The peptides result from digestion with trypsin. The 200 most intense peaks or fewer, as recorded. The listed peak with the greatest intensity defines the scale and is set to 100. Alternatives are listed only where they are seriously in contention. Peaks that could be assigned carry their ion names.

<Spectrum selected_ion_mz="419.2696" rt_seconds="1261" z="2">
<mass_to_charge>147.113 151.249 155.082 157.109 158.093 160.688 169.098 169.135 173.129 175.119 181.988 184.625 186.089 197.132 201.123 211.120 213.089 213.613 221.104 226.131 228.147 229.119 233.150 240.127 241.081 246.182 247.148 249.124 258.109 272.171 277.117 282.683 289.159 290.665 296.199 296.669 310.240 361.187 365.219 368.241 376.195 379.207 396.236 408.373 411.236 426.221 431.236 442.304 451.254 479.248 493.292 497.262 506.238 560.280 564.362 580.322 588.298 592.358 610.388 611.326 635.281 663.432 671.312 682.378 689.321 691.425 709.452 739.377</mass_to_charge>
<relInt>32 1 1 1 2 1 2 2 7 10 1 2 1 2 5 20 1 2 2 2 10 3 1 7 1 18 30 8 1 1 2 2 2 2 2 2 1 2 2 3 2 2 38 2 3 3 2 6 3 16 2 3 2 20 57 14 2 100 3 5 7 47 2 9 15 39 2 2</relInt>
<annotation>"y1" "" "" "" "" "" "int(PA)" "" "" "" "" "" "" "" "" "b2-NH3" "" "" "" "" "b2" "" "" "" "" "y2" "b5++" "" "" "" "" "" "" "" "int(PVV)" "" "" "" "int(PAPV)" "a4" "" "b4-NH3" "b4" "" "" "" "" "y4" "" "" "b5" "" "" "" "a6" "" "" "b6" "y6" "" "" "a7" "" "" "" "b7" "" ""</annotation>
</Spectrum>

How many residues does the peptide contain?
8 amino acid residues.

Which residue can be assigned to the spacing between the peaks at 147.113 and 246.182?
Difference 99.069, in line with valine (V) (residue mass 99.068).

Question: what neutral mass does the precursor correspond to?
The calculation (m/z − 1.00728) × 2 returns 836.525 Da.

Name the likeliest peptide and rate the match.
ARPAPVVK (95%)

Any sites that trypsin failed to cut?
Zero missed sites.